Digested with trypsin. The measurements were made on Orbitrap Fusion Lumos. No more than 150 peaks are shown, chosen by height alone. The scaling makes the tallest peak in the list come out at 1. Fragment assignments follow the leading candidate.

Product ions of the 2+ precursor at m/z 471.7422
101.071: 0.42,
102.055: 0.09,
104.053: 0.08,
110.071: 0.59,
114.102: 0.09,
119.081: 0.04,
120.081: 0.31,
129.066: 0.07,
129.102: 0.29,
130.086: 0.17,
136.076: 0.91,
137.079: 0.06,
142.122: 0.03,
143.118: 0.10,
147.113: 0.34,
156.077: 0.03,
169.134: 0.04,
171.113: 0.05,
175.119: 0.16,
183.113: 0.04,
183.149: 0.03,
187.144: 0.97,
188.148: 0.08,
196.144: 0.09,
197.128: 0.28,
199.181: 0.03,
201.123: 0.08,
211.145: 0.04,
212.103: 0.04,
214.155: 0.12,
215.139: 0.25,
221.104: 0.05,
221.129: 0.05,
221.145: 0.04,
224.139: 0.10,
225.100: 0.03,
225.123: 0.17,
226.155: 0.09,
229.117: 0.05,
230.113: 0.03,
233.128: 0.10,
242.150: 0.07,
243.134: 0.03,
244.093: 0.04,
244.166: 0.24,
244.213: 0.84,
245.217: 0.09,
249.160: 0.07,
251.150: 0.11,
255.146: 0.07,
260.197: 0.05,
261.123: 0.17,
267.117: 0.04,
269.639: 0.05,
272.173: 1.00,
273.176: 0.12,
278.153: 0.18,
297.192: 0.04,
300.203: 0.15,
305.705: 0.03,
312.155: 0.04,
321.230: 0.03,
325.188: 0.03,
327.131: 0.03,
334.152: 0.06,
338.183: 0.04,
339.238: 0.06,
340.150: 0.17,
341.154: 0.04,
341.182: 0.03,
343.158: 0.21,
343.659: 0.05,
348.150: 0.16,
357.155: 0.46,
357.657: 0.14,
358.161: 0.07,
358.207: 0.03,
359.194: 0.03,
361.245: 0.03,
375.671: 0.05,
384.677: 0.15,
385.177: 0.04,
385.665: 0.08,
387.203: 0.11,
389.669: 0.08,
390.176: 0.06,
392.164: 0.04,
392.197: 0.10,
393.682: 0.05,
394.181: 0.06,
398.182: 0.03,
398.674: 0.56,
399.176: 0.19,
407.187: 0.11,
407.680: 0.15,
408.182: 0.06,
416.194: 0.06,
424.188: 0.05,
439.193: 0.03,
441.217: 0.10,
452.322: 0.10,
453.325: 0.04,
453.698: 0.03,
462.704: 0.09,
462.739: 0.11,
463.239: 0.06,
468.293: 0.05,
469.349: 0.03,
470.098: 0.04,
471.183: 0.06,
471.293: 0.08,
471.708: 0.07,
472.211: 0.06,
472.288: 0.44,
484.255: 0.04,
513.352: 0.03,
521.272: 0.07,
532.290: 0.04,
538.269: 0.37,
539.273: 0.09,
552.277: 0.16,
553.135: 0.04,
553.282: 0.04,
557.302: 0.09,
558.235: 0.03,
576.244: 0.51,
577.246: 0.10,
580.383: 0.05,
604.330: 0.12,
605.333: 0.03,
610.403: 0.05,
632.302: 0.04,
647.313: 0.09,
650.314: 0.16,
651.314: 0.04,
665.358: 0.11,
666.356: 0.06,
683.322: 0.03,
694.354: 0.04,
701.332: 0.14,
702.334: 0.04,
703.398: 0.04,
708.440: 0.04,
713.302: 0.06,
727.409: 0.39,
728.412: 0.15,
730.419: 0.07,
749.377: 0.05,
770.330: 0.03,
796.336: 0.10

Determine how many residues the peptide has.
7 amino acid residues.

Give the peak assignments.
y1 +K: 147.113
y2 +M: 278.153
y3 +Y: 441.217
y4 +P: 538.269
y4(2+): 269.639
y5 +Y: 701.332
b2 +QL: 242.150
y1-H2O: 129.102
y1-NH3: 130.086
y2-NH3: 261.123
y3-NH3: 424.188
b2-H2O: 224.139
b2-NH3: 225.123
b3-H2O: 387.203
b4-H2O: 484.255
b5-H2O: 647.313
a1: 101.071
a2: 214.155
precursor-H2O(2+): 462.739
internal PYM: 392.164
Imm-M: 104.053
Imm-Y: 136.076
Imm-Y iso1: 137.079
precursor-H2O(2+) iso1: 463.239
y4 iso1: 539.273
y5 iso1: 702.334

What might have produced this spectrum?
QLYPYMK (0.99)
Probably co-isolated: KPLLQQVNETIK, 3+, precursor 470.95. Ions: b2 226.155, y2 260.197, b3 339.238, y3 361.245, b4 452.322, b5 580.383, y5 604.330, y6 703.398, b6 708.440